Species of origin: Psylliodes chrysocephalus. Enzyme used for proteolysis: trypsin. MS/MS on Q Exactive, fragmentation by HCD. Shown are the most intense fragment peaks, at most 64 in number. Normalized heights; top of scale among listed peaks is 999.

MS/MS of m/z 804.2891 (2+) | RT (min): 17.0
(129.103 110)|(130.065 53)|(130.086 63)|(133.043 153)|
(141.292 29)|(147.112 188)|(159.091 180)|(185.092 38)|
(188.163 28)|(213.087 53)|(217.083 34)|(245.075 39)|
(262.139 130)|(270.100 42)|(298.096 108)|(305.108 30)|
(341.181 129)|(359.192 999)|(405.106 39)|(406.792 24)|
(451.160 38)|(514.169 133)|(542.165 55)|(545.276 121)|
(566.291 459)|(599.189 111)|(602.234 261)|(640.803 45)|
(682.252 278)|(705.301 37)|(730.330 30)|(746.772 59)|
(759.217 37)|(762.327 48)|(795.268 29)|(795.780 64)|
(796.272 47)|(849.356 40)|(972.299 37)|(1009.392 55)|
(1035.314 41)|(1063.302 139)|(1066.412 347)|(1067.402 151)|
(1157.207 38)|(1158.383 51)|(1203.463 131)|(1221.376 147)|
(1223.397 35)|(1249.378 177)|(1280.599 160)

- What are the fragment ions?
  147.112	y1
262.139	y2
359.192	y3
545.276	y4
705.301	y5
762.327	y6
849.356	y7
1009.392	y8
1066.412	y9
1203.463	y10
602.234	y10^2+
682.252	y11^2+
746.772	y12^2+
245.075	b2
405.106	b3
542.165	b4
599.189	b5
759.217	b6
1063.302	b9
1249.378	b10
129.103	y1-H2O
130.086	y1-NH3
341.181	y3-H2O
217.083	a2
514.169	a4
795.780	precursor-NH3^2+
185.092	int PD-CO
213.087	int PD
270.100	int C[+57.0215]H-CO
298.096	int C[+57.0215]H
133.043	imm. C(cam)
159.091	imm. W

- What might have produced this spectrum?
    DEC[+57.0215]HGC[+57.0215]SGC[+57.0215]WPDK (99%)

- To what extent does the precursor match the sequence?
  The expected m/z is 804.2872, making the error +2.3 ppm.